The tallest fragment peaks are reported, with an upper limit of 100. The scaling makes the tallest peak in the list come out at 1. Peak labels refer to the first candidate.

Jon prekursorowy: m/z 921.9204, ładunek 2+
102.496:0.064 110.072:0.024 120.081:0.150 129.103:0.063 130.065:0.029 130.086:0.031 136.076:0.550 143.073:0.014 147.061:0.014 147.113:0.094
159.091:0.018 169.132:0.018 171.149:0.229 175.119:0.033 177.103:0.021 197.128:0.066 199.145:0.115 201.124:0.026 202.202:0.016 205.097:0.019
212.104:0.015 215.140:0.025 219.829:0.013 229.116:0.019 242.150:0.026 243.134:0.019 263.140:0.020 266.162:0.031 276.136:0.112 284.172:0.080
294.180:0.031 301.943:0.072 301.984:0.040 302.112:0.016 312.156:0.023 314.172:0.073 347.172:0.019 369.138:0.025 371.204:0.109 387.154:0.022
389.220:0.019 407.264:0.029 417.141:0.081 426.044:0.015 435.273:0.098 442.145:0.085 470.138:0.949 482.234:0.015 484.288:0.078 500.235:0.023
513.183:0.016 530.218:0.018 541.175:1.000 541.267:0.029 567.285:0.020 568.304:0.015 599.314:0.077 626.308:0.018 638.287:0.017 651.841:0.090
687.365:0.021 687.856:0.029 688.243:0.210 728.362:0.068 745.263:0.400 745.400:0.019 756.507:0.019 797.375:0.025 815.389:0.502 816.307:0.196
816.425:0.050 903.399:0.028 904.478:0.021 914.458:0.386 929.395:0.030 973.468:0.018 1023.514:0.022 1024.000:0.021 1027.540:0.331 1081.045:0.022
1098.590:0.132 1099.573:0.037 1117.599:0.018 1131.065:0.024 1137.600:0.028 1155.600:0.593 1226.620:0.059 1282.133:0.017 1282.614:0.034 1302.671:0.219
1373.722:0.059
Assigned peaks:
147.113 → y1
284.172 → y2
371.204 → y3
484.288 → y4
599.314 → y5
728.362 → y6
815.389 → y7
914.458 → y8
1027.540 → y9
1155.600 → y11
1302.671 → y12
651.841 → y12^2
470.138 → b3
541.175 → b4
688.243 → b5
745.263 → b6
816.307 → b7
929.395 → b8
129.103 → y1-H2O
130.086 → y1-NH3
266.162 → y2-H2O
797.375 → y7-H2O
1137.600 → y11-H2O
442.145 → a3
513.183 → a4
177.103 → internal FG-CO
201.124 → internal LS
205.097 → internal FG
229.116 → internal DL
242.150 → internal GAL
276.136 → internal AFG
347.172 → internal AFGA
389.220 → internal FGAL
110.072 → imm(H)
120.081 → imm(F)
136.076 → imm(Y)
ID: C[Pyro-carbamidomethyl]YYAFGALVSEDLSHK (fair)

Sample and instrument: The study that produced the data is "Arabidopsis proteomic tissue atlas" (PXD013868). The sample is from Arabidopsis thaliana. Proteins were cut into peptides with trypsin. Measured on Q Exactive HF (HCD).